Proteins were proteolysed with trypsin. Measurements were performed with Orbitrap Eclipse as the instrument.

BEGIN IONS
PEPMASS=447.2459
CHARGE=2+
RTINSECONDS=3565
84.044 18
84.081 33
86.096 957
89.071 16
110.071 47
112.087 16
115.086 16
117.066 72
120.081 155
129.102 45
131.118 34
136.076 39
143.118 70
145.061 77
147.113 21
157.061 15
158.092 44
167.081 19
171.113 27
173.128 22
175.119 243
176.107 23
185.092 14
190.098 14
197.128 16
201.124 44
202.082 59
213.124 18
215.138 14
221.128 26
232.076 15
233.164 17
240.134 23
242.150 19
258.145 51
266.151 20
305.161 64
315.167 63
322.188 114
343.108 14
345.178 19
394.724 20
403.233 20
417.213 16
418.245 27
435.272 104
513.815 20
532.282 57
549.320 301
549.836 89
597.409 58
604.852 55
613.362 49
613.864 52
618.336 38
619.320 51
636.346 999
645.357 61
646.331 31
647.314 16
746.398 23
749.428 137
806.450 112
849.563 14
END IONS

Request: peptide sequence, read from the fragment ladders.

The precursor m/z of 447.2459 at charge 2+ translates to a neutral mass of 892.477 Da.

Series: y; read from: C-terminus; start: water plus a proton (19.018):
y1 175.119: +156.101 = R
y2 322.188: +147.069 = F
y3 435.272: +113.084 = L/I
y4 549.320: +114.048 = N
y5 636.346: +87.026 = S
y6 749.428: +113.082 = L/I
y7 806.450: +57.022 = G
Delta (MH+ - last y): 87.03 = S

The b series goes from the N-terminus, and its starting value is a proton (1.007):
b2 145.061: +144.054 = possibly G + S
b3 258.145: +113.084 = L/I
b4 345.178: +87.033 = S

The sequence assigned to this spectrum is SGLSNLFR, and its computed mass is 892.477 Da. The steps do not tell L from I, so the letters chosen there are not shown by the ladders.

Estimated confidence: almost certain, 99%
Labelled peaks: 86.096 -> immonium L/I, 112.087 -> immonium R-NH3, 117.066 -> a2, 120.081 -> immonium F, 143.118 -> internal GL-CO, 145.061 -> b2, 158.092 -> y1-NH3, 171.113 -> internal GL, 173.128 -> internal LS-CO, 175.119 -> y1, 201.124 -> internal LS, 202.082 -> internal SN, 240.134 -> b3-H2O, 258.145 -> b3, 305.161 -> y2-NH3, 315.167 -> internal LSN, 322.188 -> y2, 345.178 -> b4, 394.724 -> y7-H2O²⁺, 418.245 -> y3-NH3, 435.272 -> y3, 549.320 -> y4, 618.336 -> y5-H2O, 619.320 -> y5-NH3, 636.346 -> y5, 749.428 -> y6, 806.450 -> y7